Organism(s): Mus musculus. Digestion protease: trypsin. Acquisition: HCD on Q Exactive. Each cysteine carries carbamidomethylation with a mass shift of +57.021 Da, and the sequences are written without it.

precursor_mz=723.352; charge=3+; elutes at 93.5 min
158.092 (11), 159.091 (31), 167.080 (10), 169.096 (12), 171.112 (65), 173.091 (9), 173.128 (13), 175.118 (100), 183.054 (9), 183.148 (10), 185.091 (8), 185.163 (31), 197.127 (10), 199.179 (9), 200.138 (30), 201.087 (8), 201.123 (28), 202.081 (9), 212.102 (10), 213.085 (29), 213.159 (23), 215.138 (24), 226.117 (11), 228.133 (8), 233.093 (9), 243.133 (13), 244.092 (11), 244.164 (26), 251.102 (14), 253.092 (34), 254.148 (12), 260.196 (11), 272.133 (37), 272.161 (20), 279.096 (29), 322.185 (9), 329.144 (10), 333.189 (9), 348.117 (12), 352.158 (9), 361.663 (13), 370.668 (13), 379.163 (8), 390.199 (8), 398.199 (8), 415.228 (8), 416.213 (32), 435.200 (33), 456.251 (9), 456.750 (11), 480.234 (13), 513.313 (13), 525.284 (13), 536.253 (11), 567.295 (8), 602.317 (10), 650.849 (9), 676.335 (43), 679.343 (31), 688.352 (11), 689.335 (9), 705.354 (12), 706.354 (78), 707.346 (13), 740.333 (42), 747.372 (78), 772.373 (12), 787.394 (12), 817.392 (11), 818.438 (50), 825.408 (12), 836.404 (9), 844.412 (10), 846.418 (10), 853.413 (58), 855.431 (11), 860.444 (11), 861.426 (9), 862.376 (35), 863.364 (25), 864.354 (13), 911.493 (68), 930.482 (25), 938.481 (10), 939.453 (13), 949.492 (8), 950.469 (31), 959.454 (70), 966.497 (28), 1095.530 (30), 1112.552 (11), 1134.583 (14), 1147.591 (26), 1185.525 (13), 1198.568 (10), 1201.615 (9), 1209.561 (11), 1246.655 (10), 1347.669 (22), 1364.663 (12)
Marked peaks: y1 +R at 175.118; y2 +F at 322.185; y3 2+ +E at 226.117; y5 +PQ at 676.335; y6 +A at 747.372; y8 +PD at 959.454; y8 2+ at 480.234; b6 at 740.333; b6 2+ at 370.668; b7 +I at 853.413; b8 +I at 966.497; b9 +E at 1095.530; y1-NH3 at 158.092; y10-NH3 at 1185.525; b6-H2O 2+ at 361.663
Peptide call: (pyro)-QRQENTIIENPDAPQEFR
P(correct): 99%
Could also be: -
Formula: C92H142N28O33 | Share of listed intensity explained: 26% | Protein: Brefeldin A-inhibited guanine nucleotide-exchange protein 3 (Arfgef3, Q3UGY8) | Protein positions: 176-193 | Residues the ladder does not order: Q1-T6, P11-D12, P14-Q15